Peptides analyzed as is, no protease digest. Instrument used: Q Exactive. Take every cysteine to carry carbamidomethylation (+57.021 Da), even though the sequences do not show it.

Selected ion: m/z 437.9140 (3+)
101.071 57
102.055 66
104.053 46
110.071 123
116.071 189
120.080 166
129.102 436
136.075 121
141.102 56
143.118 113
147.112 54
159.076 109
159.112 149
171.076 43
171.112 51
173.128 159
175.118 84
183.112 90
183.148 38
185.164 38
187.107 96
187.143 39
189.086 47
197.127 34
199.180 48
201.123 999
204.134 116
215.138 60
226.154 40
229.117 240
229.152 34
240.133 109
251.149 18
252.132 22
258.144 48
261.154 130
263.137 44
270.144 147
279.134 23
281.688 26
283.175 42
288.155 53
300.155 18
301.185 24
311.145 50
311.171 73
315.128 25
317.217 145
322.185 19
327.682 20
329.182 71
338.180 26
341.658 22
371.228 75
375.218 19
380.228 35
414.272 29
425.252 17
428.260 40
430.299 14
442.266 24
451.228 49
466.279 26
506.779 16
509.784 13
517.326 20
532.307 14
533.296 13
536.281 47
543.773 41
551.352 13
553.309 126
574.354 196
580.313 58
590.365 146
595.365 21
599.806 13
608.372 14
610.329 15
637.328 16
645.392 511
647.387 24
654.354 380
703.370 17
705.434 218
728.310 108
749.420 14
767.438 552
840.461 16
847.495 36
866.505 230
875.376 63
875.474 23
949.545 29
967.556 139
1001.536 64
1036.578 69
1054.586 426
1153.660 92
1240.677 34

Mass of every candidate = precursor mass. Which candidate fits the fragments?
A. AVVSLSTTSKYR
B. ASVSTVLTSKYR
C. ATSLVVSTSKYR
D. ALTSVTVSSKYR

B fits best. Ion matches (b and y): 8 for A, 14 for B, 8 for C and 6 for D.

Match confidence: almost certain
Peak assignments: y6 = 767.44 | y9 = 1054.59 | y5 = 654.35 | y7 = 866.51 | int VST-H2O = 270.14 | y8 = 967.56 | y4 = 553.31 | Imm-Y = 136.08 | b2 = 159.08 | b3-H2O = 240.13 | y10 = 1153.66 | y1 = 175.12 | y9-H2O = 1036.58 | int VST = 288.16 | b3 = 258.14 | y4-NH3 = 536.28 | y11 = 1240.68 | y8-H2O = 949.55 | y2 = 338.18 | y3 = 466.28 | y5++ = 327.68 | y6-H2O++ = 375.22 | y5-NH3 = 637.33 | y6-H2O = 749.42